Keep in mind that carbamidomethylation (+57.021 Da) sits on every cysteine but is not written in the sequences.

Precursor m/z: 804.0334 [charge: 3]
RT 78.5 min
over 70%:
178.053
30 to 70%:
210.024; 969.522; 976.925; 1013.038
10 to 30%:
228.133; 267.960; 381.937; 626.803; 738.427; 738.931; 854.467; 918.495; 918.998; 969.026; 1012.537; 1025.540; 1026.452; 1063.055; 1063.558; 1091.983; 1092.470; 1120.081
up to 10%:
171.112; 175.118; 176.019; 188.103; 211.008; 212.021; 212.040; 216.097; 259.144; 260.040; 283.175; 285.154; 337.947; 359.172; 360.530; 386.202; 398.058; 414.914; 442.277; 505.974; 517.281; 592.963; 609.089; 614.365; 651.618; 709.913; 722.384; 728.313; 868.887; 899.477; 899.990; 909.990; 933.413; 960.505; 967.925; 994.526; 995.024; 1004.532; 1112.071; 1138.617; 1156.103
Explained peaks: 175.12 = y1+, 228.13 = b3+, 259.14 = y4++, 359.17 = b4+, 517.28 = y4+, 626.80 = y12++, 868.89 = y16++, 933.41 = y17++, 967.93 = y18-H2O++, 976.93 = y18++, 1026.45 = y19++, 1091.98 = y20++
Possible sequences:
* GGLMVSEMESHPPSQGPGDGERR	very likely
Chemical formula: C97H156N32O36S2
Monoisotopic mass: 2409.0801 Da
Explained intensity: 18%
Backbone bonds with an ion: 8 of 22
Protein's organism: Homo sapiens
Neutral mass: 2409.078 Da

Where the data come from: The study covers Homo sapiens and Mus musculus. Digested with trypsin. Spectrometer: Q Exactive.